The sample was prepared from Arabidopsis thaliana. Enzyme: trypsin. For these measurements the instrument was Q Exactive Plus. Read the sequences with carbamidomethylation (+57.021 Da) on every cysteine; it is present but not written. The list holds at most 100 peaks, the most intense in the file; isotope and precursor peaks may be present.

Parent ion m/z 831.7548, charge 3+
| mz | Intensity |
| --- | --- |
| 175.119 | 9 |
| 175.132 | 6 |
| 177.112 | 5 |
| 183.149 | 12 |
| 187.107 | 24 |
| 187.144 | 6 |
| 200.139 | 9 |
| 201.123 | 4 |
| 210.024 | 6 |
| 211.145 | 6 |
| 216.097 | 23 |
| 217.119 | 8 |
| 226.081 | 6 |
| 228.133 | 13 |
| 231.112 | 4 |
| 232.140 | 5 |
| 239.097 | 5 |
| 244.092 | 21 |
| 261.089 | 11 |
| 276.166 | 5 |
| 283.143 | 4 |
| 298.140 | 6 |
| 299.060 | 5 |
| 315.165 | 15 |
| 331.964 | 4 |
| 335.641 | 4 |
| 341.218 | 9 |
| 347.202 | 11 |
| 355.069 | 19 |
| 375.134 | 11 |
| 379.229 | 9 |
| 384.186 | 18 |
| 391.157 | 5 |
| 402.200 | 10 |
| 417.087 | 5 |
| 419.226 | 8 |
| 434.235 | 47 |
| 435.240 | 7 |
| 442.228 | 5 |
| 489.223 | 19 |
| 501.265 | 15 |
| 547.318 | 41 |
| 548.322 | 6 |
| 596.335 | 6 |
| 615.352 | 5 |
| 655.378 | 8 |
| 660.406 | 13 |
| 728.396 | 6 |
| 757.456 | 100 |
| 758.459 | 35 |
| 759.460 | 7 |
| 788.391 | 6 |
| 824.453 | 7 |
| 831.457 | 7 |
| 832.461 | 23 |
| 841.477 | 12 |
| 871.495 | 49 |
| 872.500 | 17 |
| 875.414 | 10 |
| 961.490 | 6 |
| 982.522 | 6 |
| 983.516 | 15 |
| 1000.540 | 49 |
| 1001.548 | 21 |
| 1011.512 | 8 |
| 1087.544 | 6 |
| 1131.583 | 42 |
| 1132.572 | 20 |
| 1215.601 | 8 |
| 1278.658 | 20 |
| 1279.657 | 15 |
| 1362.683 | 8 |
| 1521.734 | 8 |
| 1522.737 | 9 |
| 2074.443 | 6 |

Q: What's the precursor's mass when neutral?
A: Taking the proton mass 1.00728 off the m/z and then multiplying by 3 gives 2492.243 Da.

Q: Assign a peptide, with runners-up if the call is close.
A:
#1 SVSQVLNLMDQFMENPLLSATR (98%)

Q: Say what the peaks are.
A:
m/z 175.12: y1
m/z 183.15: internal PL-CO
m/z 187.11: b2
m/z 200.14: internal QV-CO
m/z 201.12: internal LS
m/z 211.15: internal PL
m/z 216.10: internal SQ
m/z 228.13: internal QV
m/z 244.09: internal DQ
m/z 261.09: internal ME
m/z 276.17: y2
m/z 315.17: internal VSQ
m/z 341.22: internal QVL
m/z 347.20: y3
m/z 375.13: internal MDQ
m/z 379.23: y7²⁺
m/z 384.19: b4-H2O
m/z 402.20: b4
m/z 434.24: y4
m/z 435.24: y4 13C
m/z 501.27: b5
m/z 547.32: y5
m/z 548.32: y5 13C
m/z 596.34: b6-H2O
m/z 660.41: y6
m/z 728.40: b7
m/z 757.46: y7
m/z 758.46: y7 13C
m/z 759.46: y7 13C2
m/z 824.45: b8-NH3
m/z 841.48: b8
m/z 871.50: y8
m/z 872.50: y8 13C
m/z 982.52: y9-H2O
m/z 983.52: y9-NH3
m/z 1000.54: y9
m/z 1001.55: y9 13C
m/z 1087.54: b10
m/z 1131.58: y10
m/z 1215.60: b11
m/z 1278.66: y11
m/z 1279.66: y11 13C
m/z 1362.68: b12
m/z 1521.73: y13
m/z 1522.74: y13 13C

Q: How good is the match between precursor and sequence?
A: m/z calculated: 831.7541. Resulting error: +0.9 ppm.

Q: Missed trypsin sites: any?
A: Zero.

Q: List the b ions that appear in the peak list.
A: b2, b4, b5, b7, b8, b10, b11 and b12.